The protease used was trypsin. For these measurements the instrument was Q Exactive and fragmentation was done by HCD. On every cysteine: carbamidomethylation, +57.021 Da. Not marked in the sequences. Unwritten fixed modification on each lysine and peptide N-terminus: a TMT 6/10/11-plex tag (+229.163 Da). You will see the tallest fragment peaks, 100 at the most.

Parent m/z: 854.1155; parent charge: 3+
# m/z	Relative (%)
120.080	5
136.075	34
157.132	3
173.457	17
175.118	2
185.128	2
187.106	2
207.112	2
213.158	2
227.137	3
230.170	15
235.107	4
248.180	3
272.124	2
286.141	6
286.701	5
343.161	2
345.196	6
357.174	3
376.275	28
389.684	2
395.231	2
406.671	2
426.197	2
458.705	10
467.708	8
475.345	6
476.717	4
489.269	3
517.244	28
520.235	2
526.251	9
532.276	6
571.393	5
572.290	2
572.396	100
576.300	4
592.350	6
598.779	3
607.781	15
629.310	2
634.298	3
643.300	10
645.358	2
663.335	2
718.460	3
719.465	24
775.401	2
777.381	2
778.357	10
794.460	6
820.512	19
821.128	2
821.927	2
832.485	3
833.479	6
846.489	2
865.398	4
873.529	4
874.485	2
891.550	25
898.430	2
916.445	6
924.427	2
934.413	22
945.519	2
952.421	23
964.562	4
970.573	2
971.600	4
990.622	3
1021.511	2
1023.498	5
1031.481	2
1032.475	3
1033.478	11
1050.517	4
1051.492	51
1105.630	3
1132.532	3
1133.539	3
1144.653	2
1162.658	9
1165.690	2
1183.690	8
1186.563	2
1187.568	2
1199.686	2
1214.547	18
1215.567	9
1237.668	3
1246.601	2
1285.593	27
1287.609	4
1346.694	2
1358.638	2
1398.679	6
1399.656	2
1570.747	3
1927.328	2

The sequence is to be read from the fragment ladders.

From precursor m/z 854.1155 and charge 3+, the neutral mass comes to 2559.325 Da.

y series from the C-terminal end, starting value H2O + H+ (19.018):
y1 376.275: +357.257 = K(+229.16)
y2 475.345: +99.070 = V
y3 572.396: +97.051 = P
y4 719.465: +147.069 = F
y5 820.512: +101.047 = T
y6 891.550: +71.038 = A
y7 990.622: +99.072 = V
y8 1105.630: +115.008 = D
y9 1162.658: +57.028 = G
The whole peptide (MH+) lies 1397.67 above the last y ion, matching residues not identified by this step

b ions: N-terminus first, starting mass one proton (1.007):
b2 489.269: +488.262 = a gap that may be C(+57.02) + V, or M + Q, after taking off the terminal +229.16 (this step gives no order)
b3 576.300: +87.031 = S
b4 663.335: +87.035 = S
b5 778.357: +115.022 = D
b6 865.398: +87.041 = S
b7 952.421: +87.023 = S
b8 1051.492: +99.071 = V
b9 1214.547: +163.055 = Y
b10 1285.593: +71.046 = A
b11 1398.679: +113.086 = L/I
b13 1570.747: +172.068 = a gap that may be A + T, or D + G (this step gives no order)

Putting the steps together: [488.262]SSDSSVYALGDVATFPVK. This is not a full sequence. Leu and Ile weigh the same, so both are written L.

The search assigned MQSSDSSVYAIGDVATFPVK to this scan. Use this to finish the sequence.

The gap of 488.262 is [TMT6plex]-MQ, calculated 488.262.
Its calculated mass is 2559.330 Da, and the precursor gives 2559.325.

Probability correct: 0.99
Interpreted peaks: imm. F = 120.080, imm. Y = 136.075, int. AI-CO = 157.132, int. AI = 185.128, int. SV = 187.106, int. YA-CO = 207.112, cleaved tag = 230.170, int. YA = 235.107, int. GDV = 272.124, int. IGD = 286.141, y3(2+) = 286.701, int. GDVA = 343.161, int. AIGD = 357.174, y1 = 376.275, y2 = 475.345, b2 = 489.269, y3 = 572.396, b3 = 576.300, b4 = 663.335, y4 = 719.465, b5 = 778.357, y5 = 820.512, b6 = 865.398, y6-H2O = 873.529, y6 = 891.550, a7 = 924.427, b7-H2O = 934.413, b7 = 952.421, y7 = 990.622, a8 = 1023.498, b8-H2O = 1033.478, b8 = 1051.492, y8 = 1105.630, y9-H2O = 1144.653, y9 = 1162.658, a9 = 1186.563, a9 iso1 = 1187.568, b9 = 1214.547, b10 = 1285.593, b11 = 1398.679, b13 = 1570.747